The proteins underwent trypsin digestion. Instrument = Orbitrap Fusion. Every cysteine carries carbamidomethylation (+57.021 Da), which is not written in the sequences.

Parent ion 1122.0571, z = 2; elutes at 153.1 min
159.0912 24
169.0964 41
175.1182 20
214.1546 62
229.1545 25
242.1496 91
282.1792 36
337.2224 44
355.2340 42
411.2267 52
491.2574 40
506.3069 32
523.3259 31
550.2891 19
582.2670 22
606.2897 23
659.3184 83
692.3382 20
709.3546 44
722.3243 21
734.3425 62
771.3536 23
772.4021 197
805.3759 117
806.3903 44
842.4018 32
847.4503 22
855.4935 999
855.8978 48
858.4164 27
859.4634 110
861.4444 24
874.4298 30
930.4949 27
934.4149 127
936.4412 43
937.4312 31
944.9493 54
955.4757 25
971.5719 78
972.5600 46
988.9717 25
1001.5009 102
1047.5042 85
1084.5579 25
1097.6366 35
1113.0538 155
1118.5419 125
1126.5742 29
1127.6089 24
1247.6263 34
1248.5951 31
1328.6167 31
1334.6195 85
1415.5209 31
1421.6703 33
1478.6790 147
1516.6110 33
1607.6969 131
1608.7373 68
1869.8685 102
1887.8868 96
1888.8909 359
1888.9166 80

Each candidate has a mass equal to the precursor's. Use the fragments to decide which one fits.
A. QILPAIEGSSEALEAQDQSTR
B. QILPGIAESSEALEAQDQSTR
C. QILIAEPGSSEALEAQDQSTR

Candidate A. Match counts for b and y ions: 18 for A, 15 for B and 16 for C.

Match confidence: very high
Marked peaks:
y18	1888.8909
precursor-H2O++	1113.0538
y14	1478.6790
y15	1607.6969
y8	934.4149
y10	1118.5419
y7	805.3759
y19++	1001.5009
b2	242.1496
y9	1047.5042
y12	1334.6195
y6	734.3425
a2	214.1546
y18++	944.9493
int. PAIE	411.2267
b3-H2O	337.2224
y18-NH3++	936.4412
b3	355.2340
int. PA	169.0964
y4	491.2574
int. LPA	282.1792
y13	1421.6703
b5-NH3	506.3069
b5	523.3259
y5	606.2897
y1	175.1182